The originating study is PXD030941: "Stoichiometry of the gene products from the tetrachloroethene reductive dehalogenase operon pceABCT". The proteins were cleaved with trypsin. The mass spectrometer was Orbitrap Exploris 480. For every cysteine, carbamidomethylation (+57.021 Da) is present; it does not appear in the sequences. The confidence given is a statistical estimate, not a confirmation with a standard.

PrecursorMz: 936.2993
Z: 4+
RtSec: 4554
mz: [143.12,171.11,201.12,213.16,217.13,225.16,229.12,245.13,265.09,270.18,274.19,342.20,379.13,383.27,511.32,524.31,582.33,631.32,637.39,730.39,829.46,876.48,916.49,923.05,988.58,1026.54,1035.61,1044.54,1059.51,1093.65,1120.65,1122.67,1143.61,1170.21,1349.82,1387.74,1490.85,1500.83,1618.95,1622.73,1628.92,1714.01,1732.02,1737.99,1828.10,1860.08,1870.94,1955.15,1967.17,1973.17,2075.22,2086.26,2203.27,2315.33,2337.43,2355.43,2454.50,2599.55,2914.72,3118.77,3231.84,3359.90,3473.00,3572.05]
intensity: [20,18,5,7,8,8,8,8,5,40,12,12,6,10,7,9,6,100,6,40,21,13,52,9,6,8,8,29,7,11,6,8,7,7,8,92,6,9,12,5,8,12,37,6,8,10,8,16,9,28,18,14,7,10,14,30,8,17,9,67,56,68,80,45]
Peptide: GIVLQLGAVRPIVLTEGLHFKIPFVQSVVPMEVR
Estimated probability: 90%
Could also be: none
Chemical formula: C175H289N45O43S | Calculated monoisotopic mass: 3741.1532 Da | Precursor mass error: +4.0 ppm | Intensity explained: 73% | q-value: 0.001
Matched peaks:
631.32,y(5)
1387.74,y(12)
3473.00,y(31)
3359.90,y(30)
3118.77,y(28)
3231.84,y(29)
916.49,y(8)
3572.05,y(32)
730.39,y(6)
270.18,b(3)
2355.43,b(22)
1044.54,y(9)
829.46,y(7)
143.12,a(2)
171.11,b(2)
2599.55,b(24)
2337.43,b(22)-H2O
274.19,y(2)
383.27,b(4)
1500.83,y(13)
1967.17,b(19)
229.12,EV internal
1628.92,y(14)
1349.82,b(25)++
245.13,PF internal
217.13,PF-CO internal
1026.54,y(9)-H2O
511.32,b(5)
1143.61,y(10)
213.16,IV internal
1120.65,y(30)+++
201.12,EV-CO internal